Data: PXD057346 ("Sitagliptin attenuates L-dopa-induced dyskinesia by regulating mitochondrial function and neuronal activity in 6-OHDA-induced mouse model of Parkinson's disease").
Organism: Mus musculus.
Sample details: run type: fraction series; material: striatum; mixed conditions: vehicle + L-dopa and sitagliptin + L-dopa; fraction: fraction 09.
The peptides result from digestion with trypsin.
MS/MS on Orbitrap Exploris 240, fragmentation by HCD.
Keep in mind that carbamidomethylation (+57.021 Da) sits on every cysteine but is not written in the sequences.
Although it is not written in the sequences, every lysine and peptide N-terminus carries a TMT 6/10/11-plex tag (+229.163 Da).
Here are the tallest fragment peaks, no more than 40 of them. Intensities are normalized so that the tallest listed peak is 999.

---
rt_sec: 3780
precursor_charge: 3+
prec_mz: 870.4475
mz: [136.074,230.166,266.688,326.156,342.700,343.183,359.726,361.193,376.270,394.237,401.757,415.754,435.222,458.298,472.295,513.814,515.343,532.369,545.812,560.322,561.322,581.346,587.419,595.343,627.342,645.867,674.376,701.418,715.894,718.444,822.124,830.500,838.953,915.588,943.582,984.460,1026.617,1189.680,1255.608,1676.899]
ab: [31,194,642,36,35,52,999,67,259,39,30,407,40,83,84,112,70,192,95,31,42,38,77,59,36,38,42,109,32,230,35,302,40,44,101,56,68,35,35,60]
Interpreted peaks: 376.270: y1+ +K, 545.812: y9++, 627.342: y10++ +Y, 1676.899: y13+ +FYI, 838.953: y13++, 136.074: imm(Y), 230.166: intact tag
Match: GM[Oxidation]DDRLFYIYTSGTTGLPK
Reliability: about even
Also possible: n/a
Precursor neutral mass: 2608.321 Da